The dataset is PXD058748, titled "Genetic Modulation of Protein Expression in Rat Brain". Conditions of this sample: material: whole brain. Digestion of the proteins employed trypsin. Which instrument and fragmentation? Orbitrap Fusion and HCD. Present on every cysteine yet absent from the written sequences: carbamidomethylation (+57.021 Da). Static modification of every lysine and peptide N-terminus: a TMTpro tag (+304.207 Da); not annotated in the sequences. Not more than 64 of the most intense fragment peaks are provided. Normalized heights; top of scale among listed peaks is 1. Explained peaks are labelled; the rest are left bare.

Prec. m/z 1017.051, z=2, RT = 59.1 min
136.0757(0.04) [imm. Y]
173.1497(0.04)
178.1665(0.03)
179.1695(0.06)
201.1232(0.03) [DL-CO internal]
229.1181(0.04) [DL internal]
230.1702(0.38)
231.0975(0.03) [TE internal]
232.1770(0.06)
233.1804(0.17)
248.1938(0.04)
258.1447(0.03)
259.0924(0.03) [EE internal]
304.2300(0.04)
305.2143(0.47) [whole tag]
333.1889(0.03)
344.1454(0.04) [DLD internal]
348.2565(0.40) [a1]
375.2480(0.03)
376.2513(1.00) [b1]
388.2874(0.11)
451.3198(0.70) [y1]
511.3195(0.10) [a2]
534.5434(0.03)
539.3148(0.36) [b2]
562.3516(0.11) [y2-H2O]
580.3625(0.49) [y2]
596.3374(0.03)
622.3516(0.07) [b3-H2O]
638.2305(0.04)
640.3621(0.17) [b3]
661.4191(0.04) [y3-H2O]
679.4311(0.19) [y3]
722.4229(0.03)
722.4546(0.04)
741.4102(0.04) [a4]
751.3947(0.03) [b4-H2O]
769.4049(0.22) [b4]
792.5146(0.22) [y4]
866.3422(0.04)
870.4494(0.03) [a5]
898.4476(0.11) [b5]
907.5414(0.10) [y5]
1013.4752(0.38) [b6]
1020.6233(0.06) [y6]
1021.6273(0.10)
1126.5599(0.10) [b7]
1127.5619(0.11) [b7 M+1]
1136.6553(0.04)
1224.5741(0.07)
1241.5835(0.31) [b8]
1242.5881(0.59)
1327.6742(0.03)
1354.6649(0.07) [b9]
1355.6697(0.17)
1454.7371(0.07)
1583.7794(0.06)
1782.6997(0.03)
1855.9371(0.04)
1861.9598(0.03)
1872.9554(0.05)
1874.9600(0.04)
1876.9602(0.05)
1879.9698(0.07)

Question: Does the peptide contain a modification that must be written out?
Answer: No, nothing to report.

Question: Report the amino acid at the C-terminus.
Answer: K, that is, lysine.

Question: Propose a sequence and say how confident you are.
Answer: AYTEEDLDLVEK - firm

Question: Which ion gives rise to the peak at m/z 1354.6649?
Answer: That peak, m/z 1354.6649, is b9: the first 9 residues (AYTEEDLDL), charge 1+.

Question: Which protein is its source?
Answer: C-1-tetrahydrofolate synthase, cytoplasmic (Mthfd1, P27653), residues 722 to 733.

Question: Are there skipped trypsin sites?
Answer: None were missed.

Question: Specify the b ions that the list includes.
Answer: b1, b2, b3, b4, b5, b6, b7, b8 and b9.